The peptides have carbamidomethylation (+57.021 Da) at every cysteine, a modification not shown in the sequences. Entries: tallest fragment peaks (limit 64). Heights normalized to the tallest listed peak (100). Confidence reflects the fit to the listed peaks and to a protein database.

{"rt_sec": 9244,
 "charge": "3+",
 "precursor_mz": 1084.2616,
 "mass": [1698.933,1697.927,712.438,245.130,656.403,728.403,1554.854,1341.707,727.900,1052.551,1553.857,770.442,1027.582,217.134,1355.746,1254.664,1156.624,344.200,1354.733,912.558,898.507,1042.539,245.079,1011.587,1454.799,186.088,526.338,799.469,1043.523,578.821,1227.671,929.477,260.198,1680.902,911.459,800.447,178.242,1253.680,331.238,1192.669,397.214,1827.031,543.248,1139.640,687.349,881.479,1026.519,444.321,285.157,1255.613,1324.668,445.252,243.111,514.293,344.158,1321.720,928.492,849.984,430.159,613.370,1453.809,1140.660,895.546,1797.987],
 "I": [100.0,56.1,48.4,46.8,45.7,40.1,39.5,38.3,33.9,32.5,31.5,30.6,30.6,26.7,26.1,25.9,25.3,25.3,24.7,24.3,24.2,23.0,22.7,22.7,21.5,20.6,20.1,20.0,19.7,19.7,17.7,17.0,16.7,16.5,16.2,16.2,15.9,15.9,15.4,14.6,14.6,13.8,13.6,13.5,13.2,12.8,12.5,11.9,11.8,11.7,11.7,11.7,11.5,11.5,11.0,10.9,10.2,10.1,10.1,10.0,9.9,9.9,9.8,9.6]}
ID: KGQVLSVSIDEANLVPFVTNQLQNPDLALK, 99%
Elemental formula: C145H240N38O46; Monoisotopic mass: 3249.7609 Da; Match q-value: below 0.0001; Protein match: Probable clathrin heavy chain 1 (chc-1, P34574); Location: 319-348; Protein's organism: Caenorhabditis elegans
Matched peaks: 260.198 y2; 331.238 y3; 444.321 y4; 656.403 y6; 770.442 y7; 898.507 y8; 1011.587 y9; 1139.640 y10; 1253.680 y11; 1354.733 y12; 1453.809 y13; 1697.927 y15; 526.338 b5; 613.370 b6; 712.438 b7; 799.469 b8; 912.558 b9; 1027.582 b10; 514.293 b10^2+; 1156.624 b11; 578.821 b11^2+; 1227.671 b12; 1341.707 b13; 1454.799 b14; 727.900 b14^2+; 1553.857 b15; 1797.987 b17; 881.479 y8-17; 1680.902 y15-17; 1324.668 b13-17; 186.088 internal-GQ; 217.134 internal-PF-28; 243.111 internal-NQ; 245.079 internal-DE; 245.130 internal-PF; 285.157 internal-GQV; 344.158 internal-TNQ; 344.200 internal-VPF; 430.159 internal-DEAN; 687.349 internal-PFVTNQ; 728.403 b14^2+ iso1; 1355.746 y12 iso1; 1554.854 b15 iso1; 1698.933 y15 iso1

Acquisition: The sample was obtained from Caenorhabditis elegans. Recorded for this sample: material: whole body; genotype: wild type; treatment: Pseudomonas lurida MYb11; time: 12 h post L4 (young adult); medium: peptone-free medium plates. The protease used was trypsin. Fragment spectra were generated by HCD and measured on Orbitrap Fusion Lumos.